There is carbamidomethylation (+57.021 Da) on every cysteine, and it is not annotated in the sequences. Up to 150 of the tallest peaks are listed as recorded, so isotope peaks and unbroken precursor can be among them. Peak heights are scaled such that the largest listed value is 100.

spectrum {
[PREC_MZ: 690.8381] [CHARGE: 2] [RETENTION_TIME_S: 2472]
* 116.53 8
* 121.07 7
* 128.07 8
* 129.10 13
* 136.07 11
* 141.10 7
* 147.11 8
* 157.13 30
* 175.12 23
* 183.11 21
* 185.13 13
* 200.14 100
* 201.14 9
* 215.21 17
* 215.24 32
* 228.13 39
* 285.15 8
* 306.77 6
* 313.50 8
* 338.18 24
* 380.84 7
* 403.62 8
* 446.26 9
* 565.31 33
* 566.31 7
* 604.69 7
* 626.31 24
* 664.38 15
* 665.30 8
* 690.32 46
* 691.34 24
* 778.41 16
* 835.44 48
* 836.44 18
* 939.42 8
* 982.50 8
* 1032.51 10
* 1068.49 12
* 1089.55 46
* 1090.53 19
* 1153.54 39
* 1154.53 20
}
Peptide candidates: {"NLGNM(ox)GNVNLYR": 0.99}
Chemical formula: C57H93N19O19S | Monoisotopic mass: 1379.6616 Da | Precursor error: +0.0 ppm | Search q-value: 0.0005 | Precursor neutral mass: 1379.662 Da | Order taken from the database: N1-L2, N4-M5, N9-L10
Assignments: 136.07 is imm Y, 175.12 is y1, 200.14 is a2, 201.14 is a2+i, 228.13 is b2, 285.15 is b3, 338.18 is y2, 565.31 is y4, 566.31 is y4+i, 664.38 is y5, 778.41 is y6, 835.44 is y7, 836.44 is y7+i, 1089.55 is y10-CH4SO, 1153.54 is y10

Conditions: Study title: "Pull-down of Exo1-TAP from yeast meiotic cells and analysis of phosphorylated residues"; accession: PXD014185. The biological material was derived from Saccharomyces cerevisiae. TAP pull-down on IgG magnetic beads with benzonase, SDS-PAGE, Exo1-TAP band excised, in-gel trypsin/LysC digestion; nanoLC C18 91 min gradient, Q Exactive HF-X, top20 HCD DDA. The digest was prepared with trypsin. MS/MS on Q Exactive HF-X, fragmentation by HCD.